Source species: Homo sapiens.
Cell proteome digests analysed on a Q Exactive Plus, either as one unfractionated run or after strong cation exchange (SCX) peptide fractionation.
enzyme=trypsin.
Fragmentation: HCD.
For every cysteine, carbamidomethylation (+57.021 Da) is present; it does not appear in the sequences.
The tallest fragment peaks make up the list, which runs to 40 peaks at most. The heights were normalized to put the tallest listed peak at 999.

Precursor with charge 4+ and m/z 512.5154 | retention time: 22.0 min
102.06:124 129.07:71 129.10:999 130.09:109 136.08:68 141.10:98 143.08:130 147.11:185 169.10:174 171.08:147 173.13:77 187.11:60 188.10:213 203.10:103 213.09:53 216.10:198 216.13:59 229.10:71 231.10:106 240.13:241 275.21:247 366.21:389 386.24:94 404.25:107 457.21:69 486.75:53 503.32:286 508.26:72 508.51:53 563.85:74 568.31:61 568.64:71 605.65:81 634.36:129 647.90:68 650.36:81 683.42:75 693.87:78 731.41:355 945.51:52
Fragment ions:
147.11,y1 +K
275.21,y2 +K
404.25,y3 +E
503.32,y4 +V
634.36,y5 +M
731.41,y6 +P
366.21,y6++
945.51,y8 +DV
650.36,y11++ +PEK
693.87,y12++ +S
568.31,y15+++ +TSK
216.10,b2 +NT
129.10,y1-H2O
130.09,y1-NH3
386.24,y3-H2O
188.10,a2
508.26,precursor-NH3++++
203.10,internal TE-CO
213.09,internal TE-H2O
216.13,internal SK
229.10,internal PM
231.10,internal TE
457.21,internal PMVE
102.06,Imm-E
508.51,precursor-NH3++++ iso1
568.64,y15+++ iso1
Plausible peptides: {"NTETSKSPEKDVPMVEKK": "very high"}
PTMs: none; Chemical formula: C86H147N23O32S; Bond coverage: 11 of 17; Protein: AP-3 complex subunit delta-1 (AP3D1, O14617); Residues: 823-840; Precursor neutral mass: 2046.032 Da